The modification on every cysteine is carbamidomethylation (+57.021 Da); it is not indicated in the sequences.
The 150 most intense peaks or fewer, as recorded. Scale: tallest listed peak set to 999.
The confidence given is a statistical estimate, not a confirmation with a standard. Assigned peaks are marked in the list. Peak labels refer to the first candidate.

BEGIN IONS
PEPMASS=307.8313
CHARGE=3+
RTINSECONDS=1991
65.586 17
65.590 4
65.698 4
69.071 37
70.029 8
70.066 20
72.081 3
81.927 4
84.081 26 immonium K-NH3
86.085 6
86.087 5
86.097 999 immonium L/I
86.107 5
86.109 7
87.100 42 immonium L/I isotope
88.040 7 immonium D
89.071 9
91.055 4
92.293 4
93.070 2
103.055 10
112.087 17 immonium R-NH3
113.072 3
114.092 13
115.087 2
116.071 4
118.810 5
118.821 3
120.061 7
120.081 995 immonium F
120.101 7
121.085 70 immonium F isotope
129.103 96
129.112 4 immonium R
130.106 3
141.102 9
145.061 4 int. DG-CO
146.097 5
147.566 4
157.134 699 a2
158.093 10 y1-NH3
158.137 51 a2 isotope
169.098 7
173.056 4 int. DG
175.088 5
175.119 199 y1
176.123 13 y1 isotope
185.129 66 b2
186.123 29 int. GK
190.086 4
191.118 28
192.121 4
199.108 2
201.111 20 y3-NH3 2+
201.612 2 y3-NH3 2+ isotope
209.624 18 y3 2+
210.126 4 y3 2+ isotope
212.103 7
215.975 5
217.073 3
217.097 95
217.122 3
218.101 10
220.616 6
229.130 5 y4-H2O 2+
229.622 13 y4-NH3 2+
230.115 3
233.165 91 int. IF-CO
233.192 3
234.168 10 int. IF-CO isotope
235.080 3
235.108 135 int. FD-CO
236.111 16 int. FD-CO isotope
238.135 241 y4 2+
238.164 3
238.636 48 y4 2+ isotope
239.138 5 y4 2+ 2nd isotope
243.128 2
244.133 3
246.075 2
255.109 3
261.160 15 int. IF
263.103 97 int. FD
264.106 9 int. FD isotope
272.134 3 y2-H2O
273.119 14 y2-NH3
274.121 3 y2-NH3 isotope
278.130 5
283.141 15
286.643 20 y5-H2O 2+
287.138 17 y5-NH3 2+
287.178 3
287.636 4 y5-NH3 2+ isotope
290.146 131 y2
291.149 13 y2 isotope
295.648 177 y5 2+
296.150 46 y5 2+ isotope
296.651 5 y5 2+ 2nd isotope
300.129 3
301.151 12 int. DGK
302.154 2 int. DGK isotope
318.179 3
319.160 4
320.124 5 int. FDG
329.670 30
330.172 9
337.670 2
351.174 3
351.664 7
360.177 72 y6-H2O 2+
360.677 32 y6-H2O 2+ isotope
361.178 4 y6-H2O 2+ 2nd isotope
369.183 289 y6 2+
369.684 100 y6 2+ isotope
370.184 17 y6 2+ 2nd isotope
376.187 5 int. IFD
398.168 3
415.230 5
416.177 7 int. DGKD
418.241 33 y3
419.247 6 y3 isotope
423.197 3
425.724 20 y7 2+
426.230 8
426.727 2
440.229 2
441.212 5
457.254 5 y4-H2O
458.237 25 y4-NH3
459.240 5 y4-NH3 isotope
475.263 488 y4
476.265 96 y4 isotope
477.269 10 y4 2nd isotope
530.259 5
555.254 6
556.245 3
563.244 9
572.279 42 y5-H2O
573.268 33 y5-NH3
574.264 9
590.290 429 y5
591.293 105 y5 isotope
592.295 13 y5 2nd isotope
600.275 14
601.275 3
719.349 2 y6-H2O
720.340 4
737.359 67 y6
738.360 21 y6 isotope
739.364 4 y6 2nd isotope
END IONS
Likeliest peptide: AIFDGKDR 0.99
Calculated monoisotopic mass: 920.4716 Da; Error: +0.5 ppm; Matched intensity: 90%; Protein match: Outer membrane protein (PBR_0331, D8DXY2); Position in protein: 369-376; Measured neutral mass: 920.472 Da; Order not shown by the fragments: none

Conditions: The material is from Segatella baroniae B14. Recorded for this sample: strain: B14; material: cells; medium: M2-B. Proteolytic enzyme: trypsin. Spectra from Q Exactive HF, fragmentation method HCD.